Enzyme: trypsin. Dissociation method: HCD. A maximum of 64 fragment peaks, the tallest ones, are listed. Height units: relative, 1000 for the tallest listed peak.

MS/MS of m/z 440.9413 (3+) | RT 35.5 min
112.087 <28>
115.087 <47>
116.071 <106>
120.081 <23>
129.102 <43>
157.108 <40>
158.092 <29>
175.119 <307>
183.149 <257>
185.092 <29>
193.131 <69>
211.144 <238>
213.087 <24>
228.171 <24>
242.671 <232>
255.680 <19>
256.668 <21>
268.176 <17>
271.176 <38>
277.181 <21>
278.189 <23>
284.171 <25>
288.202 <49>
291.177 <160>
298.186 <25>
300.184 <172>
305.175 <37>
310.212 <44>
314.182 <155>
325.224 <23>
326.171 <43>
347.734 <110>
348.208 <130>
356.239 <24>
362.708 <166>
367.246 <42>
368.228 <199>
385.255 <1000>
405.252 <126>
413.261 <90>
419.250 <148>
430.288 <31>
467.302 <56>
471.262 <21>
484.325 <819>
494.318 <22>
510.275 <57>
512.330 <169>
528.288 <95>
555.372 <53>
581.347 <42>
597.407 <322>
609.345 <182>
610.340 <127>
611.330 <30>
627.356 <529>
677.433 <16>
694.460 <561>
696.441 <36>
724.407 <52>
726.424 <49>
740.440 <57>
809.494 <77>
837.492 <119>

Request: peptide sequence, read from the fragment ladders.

A precursor at m/z 440.9413 with charge 3+ means a neutral mass of 1319.802 Da.

y-ion series, C-terminus onward, starting at 19.018 (water plus a proton):
y1 175.119: +156.101 = R
y2 288.202: +113.083 = L/I
y3 385.255: +97.053 = P
y4 484.325: +99.070 = V
y5 597.407: +113.082 = L/I
y6 694.460: +97.053 = P
y7 809.494: +115.034 = D
Taking the last y ion from MH+ leaves 511.32 = unidentified residues

b series | from N-terminus | start H+ (1.007):
b? 356.239: +355.232 = unidentified residues
b? 413.261: +57.022 = G
b? 512.330: +99.069 = V
b? 627.356: +115.026 = D
b? 724.407: +97.051 = P
b? 837.492: +113.085 = L/I

What the steps support is <355.232>GVDPLVPLR; they leave the rest open. I and L are not distinguished.

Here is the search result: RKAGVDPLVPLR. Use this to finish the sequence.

The gap of 355.232 is RKA, calculated 355.233.
The peptide's calculated mass is 1319.804 Da.

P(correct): 99%
Labelled peaks: Imm-R-17 112.087; y1-18 157.108; y1-17 158.092; y1 175.119; internal PL-28 183.149; internal DP-28 185.092; y3(2+) 193.131; internal PL 211.144; internal DP 213.087; b5(2+) 256.668; b2-17 268.176; y2-17 271.176; y2 288.202; b6-18(2+) 305.175; internal PLV 310.212; b6(2+) 314.182; internal DPL 326.171; y6(2+) 347.734; b3 356.239; b7(2+) 362.708; y3-18 367.246; y3-17 368.228; y3 385.255; b4 413.261; b8(2+) 419.250; y4-17 467.302; y4 484.325; b5-18 494.318; b5 512.330; y5 597.407; b6-18 609.345; b6 627.356; y6-17 677.433; y6 694.460; b7 724.407; y7 809.494; b8 837.492